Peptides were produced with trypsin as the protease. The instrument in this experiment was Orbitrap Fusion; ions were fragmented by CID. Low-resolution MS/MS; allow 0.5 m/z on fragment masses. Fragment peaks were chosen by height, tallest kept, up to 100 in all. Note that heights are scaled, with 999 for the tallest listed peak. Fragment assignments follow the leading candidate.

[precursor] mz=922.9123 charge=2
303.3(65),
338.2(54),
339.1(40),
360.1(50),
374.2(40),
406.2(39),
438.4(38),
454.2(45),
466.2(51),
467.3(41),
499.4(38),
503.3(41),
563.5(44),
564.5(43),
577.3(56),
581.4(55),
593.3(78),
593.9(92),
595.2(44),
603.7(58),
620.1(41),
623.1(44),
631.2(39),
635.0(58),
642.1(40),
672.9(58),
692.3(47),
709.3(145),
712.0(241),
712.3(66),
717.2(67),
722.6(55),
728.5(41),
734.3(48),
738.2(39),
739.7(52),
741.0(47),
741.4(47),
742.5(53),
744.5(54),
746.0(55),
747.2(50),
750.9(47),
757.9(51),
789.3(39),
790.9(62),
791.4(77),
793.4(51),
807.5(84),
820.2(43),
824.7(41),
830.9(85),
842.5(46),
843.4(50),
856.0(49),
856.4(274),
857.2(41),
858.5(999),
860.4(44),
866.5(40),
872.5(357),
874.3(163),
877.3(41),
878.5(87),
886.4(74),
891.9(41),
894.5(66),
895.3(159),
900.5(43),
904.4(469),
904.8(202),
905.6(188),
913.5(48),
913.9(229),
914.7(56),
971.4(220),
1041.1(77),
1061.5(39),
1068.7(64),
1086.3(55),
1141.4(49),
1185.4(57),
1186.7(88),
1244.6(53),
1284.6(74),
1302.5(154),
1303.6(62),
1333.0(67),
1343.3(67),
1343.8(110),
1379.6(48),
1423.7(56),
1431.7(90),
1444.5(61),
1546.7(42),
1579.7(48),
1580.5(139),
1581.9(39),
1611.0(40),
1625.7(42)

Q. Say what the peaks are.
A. 303.3 is y2 +RK, 466.2 is y3 +Y, 595.2 is y4 +E, 709.3 is y5 +N, 872.5 is y6 +Y, 971.4 is y7 +V, 1302.5 is y10 +SED, 1431.7 is y11 +E, 1546.7 is y12 +D, 830.9 is y13 2+ +N, 874.3 is b8, 1379.6 is b12, 577.3 is y4-H2O, 692.3 is y5-NH3, 1284.6 is y10-H2O, 741.4 is b7-H2O, 856.4 is b8-H2O, 913.9 is p-H2O 2+, 1303.6 is y10 M+1

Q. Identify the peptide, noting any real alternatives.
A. LANDESEDVYNEYRK [99%]